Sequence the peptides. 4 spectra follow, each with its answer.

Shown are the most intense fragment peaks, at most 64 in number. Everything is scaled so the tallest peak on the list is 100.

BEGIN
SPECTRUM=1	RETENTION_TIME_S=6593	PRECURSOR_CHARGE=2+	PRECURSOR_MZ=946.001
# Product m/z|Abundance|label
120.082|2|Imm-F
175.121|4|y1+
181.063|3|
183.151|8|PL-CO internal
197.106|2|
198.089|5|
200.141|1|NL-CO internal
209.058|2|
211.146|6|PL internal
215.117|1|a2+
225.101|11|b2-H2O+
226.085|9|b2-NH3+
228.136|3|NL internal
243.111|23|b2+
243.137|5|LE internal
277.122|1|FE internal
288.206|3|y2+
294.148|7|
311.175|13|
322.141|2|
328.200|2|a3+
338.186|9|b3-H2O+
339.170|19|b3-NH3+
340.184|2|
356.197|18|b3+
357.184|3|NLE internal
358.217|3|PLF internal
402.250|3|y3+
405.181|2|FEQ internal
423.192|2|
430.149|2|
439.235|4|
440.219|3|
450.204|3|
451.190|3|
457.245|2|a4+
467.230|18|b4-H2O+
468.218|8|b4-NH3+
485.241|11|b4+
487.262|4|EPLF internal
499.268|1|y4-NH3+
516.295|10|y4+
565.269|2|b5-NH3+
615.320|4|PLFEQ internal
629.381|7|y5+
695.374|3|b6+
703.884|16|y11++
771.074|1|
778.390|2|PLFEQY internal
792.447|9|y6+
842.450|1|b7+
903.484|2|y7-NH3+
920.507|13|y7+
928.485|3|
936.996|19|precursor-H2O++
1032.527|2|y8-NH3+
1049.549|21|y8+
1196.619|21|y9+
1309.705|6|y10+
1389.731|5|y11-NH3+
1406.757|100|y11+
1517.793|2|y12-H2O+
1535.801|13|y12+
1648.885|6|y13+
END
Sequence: QNLEPLFEQYINNLR
Confidence in the match: firm, 99%
Alternative assignments: none close

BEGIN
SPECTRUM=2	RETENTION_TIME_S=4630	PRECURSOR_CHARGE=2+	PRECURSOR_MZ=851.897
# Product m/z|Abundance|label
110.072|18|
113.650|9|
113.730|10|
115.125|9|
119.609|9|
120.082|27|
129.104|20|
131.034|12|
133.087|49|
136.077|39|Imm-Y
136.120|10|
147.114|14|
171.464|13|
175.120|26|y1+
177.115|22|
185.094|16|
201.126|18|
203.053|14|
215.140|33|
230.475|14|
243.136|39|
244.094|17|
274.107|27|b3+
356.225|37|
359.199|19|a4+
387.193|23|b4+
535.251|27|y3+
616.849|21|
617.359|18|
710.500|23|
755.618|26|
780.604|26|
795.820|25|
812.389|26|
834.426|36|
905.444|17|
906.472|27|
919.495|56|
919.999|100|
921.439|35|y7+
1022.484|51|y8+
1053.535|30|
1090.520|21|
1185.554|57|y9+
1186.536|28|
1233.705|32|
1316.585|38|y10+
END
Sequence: GTDIMYTGTLDC[+71.0371]WR
Confidence in the match: good, 90%
Alternative assignments: none close

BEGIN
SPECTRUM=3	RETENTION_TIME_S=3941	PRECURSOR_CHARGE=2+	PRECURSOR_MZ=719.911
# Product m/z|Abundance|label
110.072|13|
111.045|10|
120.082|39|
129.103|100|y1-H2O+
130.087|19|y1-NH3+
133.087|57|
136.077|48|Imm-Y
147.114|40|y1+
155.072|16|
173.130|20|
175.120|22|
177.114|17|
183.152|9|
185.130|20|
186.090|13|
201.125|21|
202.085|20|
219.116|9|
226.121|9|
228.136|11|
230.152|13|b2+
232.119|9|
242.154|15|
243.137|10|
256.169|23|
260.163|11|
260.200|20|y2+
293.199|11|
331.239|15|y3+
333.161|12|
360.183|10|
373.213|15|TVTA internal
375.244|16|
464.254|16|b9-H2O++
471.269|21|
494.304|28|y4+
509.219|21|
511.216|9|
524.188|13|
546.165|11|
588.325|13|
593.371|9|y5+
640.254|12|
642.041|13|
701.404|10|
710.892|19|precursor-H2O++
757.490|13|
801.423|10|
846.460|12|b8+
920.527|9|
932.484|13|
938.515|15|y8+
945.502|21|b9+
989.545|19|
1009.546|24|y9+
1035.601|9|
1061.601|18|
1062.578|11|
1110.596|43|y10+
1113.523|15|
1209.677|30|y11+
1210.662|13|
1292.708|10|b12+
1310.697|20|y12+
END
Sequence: KTVTAMDVVYALK
Confidence in the match: firm, 99%
Alternative assignments: none close

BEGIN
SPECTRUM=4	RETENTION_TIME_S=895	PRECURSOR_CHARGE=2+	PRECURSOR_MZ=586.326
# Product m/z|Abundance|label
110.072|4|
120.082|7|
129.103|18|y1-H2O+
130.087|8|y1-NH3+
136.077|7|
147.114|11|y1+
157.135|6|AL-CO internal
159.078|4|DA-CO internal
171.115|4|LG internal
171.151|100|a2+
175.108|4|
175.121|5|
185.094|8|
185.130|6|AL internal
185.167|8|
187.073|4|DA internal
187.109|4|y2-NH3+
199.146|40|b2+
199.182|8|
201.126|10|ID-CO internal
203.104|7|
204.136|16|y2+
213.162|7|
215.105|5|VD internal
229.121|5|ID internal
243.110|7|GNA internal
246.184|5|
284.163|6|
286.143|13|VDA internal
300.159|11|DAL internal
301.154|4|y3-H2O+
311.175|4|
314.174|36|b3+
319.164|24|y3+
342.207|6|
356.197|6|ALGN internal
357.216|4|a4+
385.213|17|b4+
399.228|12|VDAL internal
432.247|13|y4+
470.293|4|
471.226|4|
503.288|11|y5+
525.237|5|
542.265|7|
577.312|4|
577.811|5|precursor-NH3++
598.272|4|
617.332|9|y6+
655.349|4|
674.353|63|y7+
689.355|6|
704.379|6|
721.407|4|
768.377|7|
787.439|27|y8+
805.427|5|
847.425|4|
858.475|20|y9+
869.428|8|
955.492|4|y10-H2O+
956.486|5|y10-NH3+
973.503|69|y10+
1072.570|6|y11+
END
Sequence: VVDALGNAIDGK
Confidence in the match: firm, 99%
Alternative assignments: none close

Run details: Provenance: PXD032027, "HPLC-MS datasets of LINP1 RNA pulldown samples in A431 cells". The sample analysed here came from Homo sapiens. Digest: trypsin. Measured on Orbitrap Fusion (HCD).